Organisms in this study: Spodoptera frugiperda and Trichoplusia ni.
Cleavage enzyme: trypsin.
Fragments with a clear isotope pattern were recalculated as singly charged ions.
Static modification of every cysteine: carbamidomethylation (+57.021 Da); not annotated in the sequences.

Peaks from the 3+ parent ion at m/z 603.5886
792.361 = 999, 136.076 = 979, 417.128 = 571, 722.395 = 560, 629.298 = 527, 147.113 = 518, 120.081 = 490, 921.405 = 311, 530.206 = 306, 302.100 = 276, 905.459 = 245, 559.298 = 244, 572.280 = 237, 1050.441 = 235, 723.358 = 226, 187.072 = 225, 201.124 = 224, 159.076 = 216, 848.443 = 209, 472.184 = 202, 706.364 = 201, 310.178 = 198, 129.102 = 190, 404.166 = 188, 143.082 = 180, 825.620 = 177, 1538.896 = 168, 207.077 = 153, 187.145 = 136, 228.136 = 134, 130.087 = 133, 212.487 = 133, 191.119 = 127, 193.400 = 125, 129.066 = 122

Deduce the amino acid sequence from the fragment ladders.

Precursor (3+) at m/z 603.5886: neutral mass 1807.744 Da.

With water plus a proton (19.018) as the starting point, the y ladder from the C-terminus reads:
y1 147.113: +128.095 = K
y2 310.178: +163.065 = Y
y4 572.280: +262.102 = a gap, perhaps D + F
y5 629.298: +57.018 = G
y6 792.361: +163.063 = Y
y7 921.405: +129.044 = E
y8 1050.441: +129.036 = E
Spacing between the final y ion and MH+: 758.31 = residues not identified by this step

With a proton (1.007) as the starting point, the b ladder from the N-terminus reads:
b? 187.072: +186.065 = a gap, perhaps W, or A + D, or E + G
b? 302.100: +115.028 = D
b? 417.128: +115.028 = D
b? 530.206: +113.078 = L/I

Joining the ladders at b 530.206 and y 1050.441: 229.11 = a gap, perhaps Q + T

What the steps support is <186.065>DDL<229.11>EEYG<262.102>YK; they leave the rest open. L = Leu or Ile.

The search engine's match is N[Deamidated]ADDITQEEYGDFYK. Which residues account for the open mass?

Gap 186.065 -> N[Deamidated]A (186.064)
Gap 229.11 -> TQ (229.106)
Gap 262.102 -> DF (262.095)
The whole peptide comes to 1807.742 Da, against 1807.744 measured.

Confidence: 0.98
Ions assigned: 147.11: y(1), 310.18: y(2), 572.28: y(4), 629.30: y(5), 792.36: y(6), 921.41: y(7), 1050.44: y(8), 187.07: b(2), 302.10: b(3), 417.13: b(4), 530.21: b(5), 129.10: y(1)-H2O, 130.09: y(1)-NH3, 159.08: a(2), 120.08: immonium F, 136.08: immonium Y